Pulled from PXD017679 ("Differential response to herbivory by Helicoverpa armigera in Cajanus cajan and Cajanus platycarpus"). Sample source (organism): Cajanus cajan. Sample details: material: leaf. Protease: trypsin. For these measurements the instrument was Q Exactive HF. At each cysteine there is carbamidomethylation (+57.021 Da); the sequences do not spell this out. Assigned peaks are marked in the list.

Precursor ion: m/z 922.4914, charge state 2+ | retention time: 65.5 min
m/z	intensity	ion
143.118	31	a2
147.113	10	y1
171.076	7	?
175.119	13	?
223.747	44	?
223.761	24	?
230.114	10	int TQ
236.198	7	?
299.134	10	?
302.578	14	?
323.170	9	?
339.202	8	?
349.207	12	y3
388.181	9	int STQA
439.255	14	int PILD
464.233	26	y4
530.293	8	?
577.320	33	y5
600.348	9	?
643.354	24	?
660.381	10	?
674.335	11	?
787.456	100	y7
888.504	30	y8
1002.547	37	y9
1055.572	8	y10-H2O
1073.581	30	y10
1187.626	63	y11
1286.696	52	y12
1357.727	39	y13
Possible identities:
1. GISTQAVNANTPILDTTK, 0.99
Modifications: none | Precursor mass error: -0.2 ppm | Backbone bonds with an ion: 11 of 17 | Organism: Cajanus cajan | Measured neutral mass: 1842.968 Da